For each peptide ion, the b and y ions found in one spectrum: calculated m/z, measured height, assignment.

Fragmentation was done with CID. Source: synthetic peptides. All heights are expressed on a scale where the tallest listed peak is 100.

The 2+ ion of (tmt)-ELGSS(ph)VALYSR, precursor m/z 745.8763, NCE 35
262.151 10 y2
359.213 42 b1
425.214 32 y3
472.297 28 b2
481.721 1 y8(2+)
529.318 35 b3
538.298 42 y4
566.774 8 y10(2+)
609.336 50 y5
616.350 15 b4
708.404 100 y6
783.349 8 b5
875.402 10 y7
882.417 4 b6
953.454 34 b7
962.434 14 y8
1019.456 24 y9
1066.538 23 b8
1132.540 66 y10
1229.602 11 b9
1316.634 15 b10

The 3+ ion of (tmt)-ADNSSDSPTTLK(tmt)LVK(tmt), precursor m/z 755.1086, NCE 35
301.207 3 b1
376.276 16 y1
416.234 19 b2
473.347 6 y4(2+)
475.344 10 y2
530.277 9 b3
580.413 5 y6(2+)
588.428 14 y3
617.309 3 b4
630.936 2 y7(2+)
679.463 14 y8(2+)
704.341 4 b5
722.979 100 y9(2+)
780.492 3 y10(2+)
819.368 52 b6
824.008 7 y11(2+)
838.449 24 b12(2+)
867.524 6 y12(2+)
894.991 19 b13(2+)
906.400 10 b7
924.546 28 y13(2+)
944.525 21 b14(2+)
945.686 15 y4
982.059 9 y14(2+)
1058.770 3 y5
1104.501 2 b9
1159.818 1 y6
1205.548 1 b10
1260.865 1 y7
1318.632 1 b11
1357.918 2 y8
1444.950 1 y9

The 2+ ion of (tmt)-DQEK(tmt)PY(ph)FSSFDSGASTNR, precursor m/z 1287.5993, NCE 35
473.256 4 b2
477.242 4 y4
477.717 1 y9(2+)
548.279 2 y5
602.298 22 b3
605.300 9 y6
692.332 98 y7
807.359 8 y8
808.325 3 y14(2+)
810.889 2 b9(2+)
884.423 2 b10(2+)
941.937 8 b11(2+)
954.428 13 y9
959.556 100 b4
985.453 4 b12(2+)
986.954 7 y15(2+)
1013.964 7 b13(2+)
1041.460 7 y10
1049.482 15 b14(2+)
1051.475 3 y16(2+)
1056.609 4 b5
1092.998 4 b15(2+)
1115.504 19 y17(2+)
1128.492 11 y11
1200.543 14 b17(2+)
1275.560 1 y12
1299.639 2 b6
1446.707 7 b7
1518.590 19 y13
1533.739 1 b8
1615.642 43 y14
1767.839 5 b10
1882.866 39 b11
1969.898 2 b12
1972.900 8 y15

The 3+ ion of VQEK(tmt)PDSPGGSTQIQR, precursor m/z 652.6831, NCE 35
228.134 9 b2
303.178 3 y2
357.721 27 b4(2+)
406.247 2 b5(2+)
416.262 5 y3
463.761 11 b6(2+)
472.251 44 y9(2+)
507.277 50 b7(2+)
515.767 20 y10(2+)
544.320 5 y4
555.803 5 b8(2+)
573.281 2 y11(2+)
584.314 7 b9(2+)
612.825 25 b10(2+)
621.807 100 y12(2+)
645.368 4 y5
706.865 1 b12(2+)
714.435 54 b4
732.400 6 y6
770.894 5 b13(2+)
789.421 7 y7
800.436 29 y13(2+)
827.436 6 b14(2+)
846.443 14 y8
864.958 68 y14(2+)
891.465 8 b15(2+)
926.514 9 b6
928.987 2 y15(2+)
943.496 37 y9
1013.547 21 b7
1030.528 10 y10
1145.555 3 y11
1224.642 2 b10
1242.607 18 y12

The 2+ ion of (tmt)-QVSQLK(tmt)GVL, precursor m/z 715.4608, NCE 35
231.170 1 y2
358.229 35 b1
457.297 20 b2
487.316 3 y7(2+)
536.850 2 y8(2+)
544.329 12 b3
571.869 52 b6(2+)
600.379 66 b7(2+)
645.450 23 y4
649.913 100 b8(2+)
672.388 19 b4
758.534 17 y5
785.472 17 b5
886.592 12 y6
973.624 36 y7
1072.693 39 y8
1142.730 3 b6
1199.751 1 b7

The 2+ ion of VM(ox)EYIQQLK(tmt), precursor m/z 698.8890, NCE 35
373.242 8 y4(2+)
376.276 100 y1
489.360 67 y2
539.217 25 b4
617.418 67 y3
649.355 17 y8(2+)
652.301 42 b5
745.477 100 y4
780.360 17 b6
858.561 33 y5
908.418 33 b7
1021.624 58 y6
1150.667 25 y7

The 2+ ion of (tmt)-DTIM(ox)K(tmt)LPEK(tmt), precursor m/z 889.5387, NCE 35
345.197 10 b1
376.276 37 y1
446.245 7 b2
505.318 2 y2
532.315 2 b5(2+)
536.860 6 y5(2+)
559.329 11 b3
588.857 3 b6(2+)
602.371 100 y3
610.378 3 y6(2+)
666.920 3 y7(2+)
701.904 12 b8(2+)
706.364 3 b4
715.455 25 y4
717.444 92 y8(2+)
1063.622 16 b5
1072.713 10 y5
1176.706 46 b6
1219.748 7 y6
1332.833 1 y7
1402.802 16 b8
1433.880 4 y8

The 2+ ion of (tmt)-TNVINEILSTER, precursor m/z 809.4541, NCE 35
304.162 3 y2
331.218 17 b1
405.209 6 y3
445.261 39 b2
481.251 2 y8(2+)
492.241 17 y4
537.793 2 y9(2+)
544.329 66 b3
587.327 5 y10(2+)
605.325 18 y5
644.349 4 y11(2+)
657.413 46 b4
718.409 67 y6
771.456 41 b5
847.452 19 y7
900.499 100 b6
961.495 58 y8
1013.583 64 b7
1074.579 69 y9
1126.667 51 b8
1173.647 27 y10
1213.699 15 b9
1287.690 44 y11
1314.747 2 b10
1443.789 28 b11

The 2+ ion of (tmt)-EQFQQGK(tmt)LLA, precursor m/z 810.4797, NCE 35
359.213 6 b1
487.271 7 b2
634.340 6 b3
652.872 48 b7(2+)
673.481 4 y4
709.414 72 b8(2+)
730.502 21 y5
762.398 11 b4
765.956 100 b9(2+)
858.561 7 y6
890.457 8 b5
947.478 3 b6
986.620 7 y7
1133.688 7 y8
1261.747 8 y9